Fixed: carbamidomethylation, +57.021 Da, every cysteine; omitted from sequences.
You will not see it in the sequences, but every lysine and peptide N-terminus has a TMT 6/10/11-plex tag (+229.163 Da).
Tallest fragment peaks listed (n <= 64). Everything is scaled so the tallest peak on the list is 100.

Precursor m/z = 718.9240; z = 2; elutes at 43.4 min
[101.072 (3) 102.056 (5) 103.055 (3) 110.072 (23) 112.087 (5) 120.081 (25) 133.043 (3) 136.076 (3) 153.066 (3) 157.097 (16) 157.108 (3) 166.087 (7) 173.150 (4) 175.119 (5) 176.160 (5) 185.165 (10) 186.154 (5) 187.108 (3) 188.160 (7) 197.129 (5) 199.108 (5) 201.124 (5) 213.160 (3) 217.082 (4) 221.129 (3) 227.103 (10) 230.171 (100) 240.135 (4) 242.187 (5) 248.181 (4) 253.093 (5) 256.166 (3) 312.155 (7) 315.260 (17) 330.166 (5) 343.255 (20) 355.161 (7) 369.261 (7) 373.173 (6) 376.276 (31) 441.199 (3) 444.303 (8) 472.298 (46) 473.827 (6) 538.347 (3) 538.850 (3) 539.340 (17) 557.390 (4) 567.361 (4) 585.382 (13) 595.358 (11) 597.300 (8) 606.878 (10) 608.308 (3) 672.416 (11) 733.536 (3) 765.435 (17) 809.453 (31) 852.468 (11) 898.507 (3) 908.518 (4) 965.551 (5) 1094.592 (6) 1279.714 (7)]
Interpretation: IEISPEYK, probability 99%
Modified residues: only the fixed ones | Formula: C61[13C]8H111N11[15N]2O19 | Monoisotopic mass: 1435.8328 Da | Precursor error: +0.4 ppm | Intensity explained: 52% | Backbone bonds with an ion: 6 of 7 | Precursor neutral mass: 1435.833 Da | Stretches of unproven order: P5-E6
Peaks accounted for: y1 376.276; y2 539.340; y4 765.435; y5 852.468; y6 965.551; y7 1094.592; b1 343.255; b2 472.298; b3 585.382; b4 672.416; b6 898.507; a1 315.260; a2 444.303; a3 557.390; int EIS-H2O 312.155; int EIS 330.166; imm. E 102.056; imm. Y 136.076; intact tag 230.171

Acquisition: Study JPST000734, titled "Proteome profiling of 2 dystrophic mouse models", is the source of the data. The sample derives from Mus musculus. The sample: strain: C57BL/6 background; material: tibialis anterior muscle; health: mixed: healthy and Duchenne muscular dystrophy models; multiplexed genotypes: wild type, mdx, mdx52 (3 mice each); fraction: IEF fraction 49. Protease used: trypsin. Acquisition details: instrument Q Exactive, fragmentation HCD.